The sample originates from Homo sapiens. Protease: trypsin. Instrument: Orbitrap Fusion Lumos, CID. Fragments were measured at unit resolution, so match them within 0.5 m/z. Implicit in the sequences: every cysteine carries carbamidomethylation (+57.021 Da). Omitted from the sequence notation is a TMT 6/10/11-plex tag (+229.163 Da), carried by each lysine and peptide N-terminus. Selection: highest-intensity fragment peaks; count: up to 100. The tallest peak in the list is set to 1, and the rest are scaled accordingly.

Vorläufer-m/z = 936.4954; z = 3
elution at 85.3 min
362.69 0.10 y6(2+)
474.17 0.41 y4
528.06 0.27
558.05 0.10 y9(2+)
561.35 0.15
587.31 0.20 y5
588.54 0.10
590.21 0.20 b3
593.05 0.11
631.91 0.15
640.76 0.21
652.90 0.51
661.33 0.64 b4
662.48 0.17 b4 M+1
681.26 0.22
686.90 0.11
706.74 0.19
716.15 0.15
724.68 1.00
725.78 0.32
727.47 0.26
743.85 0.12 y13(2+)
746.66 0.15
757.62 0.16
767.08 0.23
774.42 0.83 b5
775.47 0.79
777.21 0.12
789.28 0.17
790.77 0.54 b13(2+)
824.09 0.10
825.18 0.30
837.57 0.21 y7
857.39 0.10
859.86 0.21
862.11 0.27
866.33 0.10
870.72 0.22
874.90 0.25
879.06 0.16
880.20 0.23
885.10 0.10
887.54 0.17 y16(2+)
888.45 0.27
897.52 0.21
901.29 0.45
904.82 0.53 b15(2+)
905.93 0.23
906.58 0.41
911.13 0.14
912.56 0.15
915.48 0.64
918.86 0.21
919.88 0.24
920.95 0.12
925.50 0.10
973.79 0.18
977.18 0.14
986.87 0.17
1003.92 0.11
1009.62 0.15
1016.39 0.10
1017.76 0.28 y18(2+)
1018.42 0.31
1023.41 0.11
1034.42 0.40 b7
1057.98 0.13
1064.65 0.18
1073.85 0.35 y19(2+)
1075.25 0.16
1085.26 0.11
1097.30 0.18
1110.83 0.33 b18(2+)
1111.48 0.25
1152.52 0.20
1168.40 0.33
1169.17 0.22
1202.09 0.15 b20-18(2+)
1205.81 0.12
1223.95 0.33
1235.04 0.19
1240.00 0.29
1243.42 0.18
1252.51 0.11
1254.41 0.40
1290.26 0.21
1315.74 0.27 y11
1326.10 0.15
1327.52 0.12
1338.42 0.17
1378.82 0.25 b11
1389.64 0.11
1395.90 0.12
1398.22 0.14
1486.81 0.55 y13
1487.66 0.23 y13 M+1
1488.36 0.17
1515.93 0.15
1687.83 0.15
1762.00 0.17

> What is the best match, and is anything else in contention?
TMQALPYSTVGNSNNYLHLSVLR
Certainty: 99%

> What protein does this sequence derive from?
Complement C3 (C3, P01024), residues 440 to 462.

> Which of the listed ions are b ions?
b3, b4, b5, b7, b11, b13, b15 and b18.

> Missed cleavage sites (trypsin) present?
None.

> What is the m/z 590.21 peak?
The peak at m/z 590.21 belongs to b3, i.e. the first 3 residues (TMQ), charge 1+.